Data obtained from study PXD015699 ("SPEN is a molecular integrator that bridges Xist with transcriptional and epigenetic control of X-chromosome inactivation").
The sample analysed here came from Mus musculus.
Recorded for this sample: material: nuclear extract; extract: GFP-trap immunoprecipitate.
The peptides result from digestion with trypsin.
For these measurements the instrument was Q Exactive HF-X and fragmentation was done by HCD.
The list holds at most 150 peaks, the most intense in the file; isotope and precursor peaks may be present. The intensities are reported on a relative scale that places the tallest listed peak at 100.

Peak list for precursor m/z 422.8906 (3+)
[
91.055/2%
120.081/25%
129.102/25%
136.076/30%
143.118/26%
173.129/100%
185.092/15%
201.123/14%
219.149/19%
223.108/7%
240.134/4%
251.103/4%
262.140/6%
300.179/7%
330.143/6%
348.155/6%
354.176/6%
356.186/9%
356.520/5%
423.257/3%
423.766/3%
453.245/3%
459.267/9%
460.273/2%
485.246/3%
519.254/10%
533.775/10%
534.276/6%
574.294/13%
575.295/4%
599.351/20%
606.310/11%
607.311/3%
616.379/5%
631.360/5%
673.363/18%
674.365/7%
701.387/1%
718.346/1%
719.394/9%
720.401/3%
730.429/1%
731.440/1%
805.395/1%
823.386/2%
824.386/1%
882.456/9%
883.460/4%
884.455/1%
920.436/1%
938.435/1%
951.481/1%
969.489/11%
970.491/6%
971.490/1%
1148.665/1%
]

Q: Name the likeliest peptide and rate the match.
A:
1. SIPSYLSEKDK [99%]

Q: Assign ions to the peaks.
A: 129.10: y1-H2O; 136.08: imm(Y); 173.13: a2; 185.09: internal-PS; 201.12: b2; 223.11: internal-SY-CO; 251.10: internal-SY; 262.14: y2; 330.14: internal-PSY-H2O; 348.16: internal-PSY; 356.19: y9+++; 356.52: y9+++ 13C; 485.25: y8++; 533.78: y9++; 534.28: y9++ 13C; 606.31: y5; 607.31: y5 13C; 701.39: y6-H2O; 719.39: y6; 720.40: y6 13C; 882.46: y7; 883.46: y7 13C; 951.48: y8-H2O; 969.49: y8; 970.49: y8 13C; 971.49: y8 13C2